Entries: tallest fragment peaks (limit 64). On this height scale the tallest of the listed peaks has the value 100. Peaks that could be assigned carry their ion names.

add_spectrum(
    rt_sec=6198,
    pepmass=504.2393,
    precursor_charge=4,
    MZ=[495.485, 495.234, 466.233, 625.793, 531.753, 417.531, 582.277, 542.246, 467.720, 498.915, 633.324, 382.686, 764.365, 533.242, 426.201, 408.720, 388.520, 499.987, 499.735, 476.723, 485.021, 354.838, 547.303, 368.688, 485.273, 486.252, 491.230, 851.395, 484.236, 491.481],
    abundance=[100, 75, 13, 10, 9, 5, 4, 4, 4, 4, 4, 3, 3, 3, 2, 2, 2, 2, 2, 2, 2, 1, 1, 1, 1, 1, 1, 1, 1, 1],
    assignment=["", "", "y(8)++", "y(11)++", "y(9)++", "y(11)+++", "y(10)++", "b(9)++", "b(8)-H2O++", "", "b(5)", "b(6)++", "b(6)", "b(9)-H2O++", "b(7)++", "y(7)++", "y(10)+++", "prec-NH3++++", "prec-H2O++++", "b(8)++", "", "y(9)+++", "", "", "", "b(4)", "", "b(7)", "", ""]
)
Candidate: KLEDFMSTMDAN[Deamidated]GERIR
Confidence in the match: medium, 80%
Could also be: other (very low, 20%)
Measured neutral mass: 2012.928 Da

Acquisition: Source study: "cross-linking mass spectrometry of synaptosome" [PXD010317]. The sample comes from Mus musculus. Sample conditions: run type: fraction series; strain: C57BL/6; material: hippocampus; extract: synaptosome fraction; treatment: DSSO cross-linking; fraction: SCX fraction 18. Proteolysis was carried out with trypsin. The mass spectrometer used was LTQ Orbitrap Elite, with CID as the fragmentation method.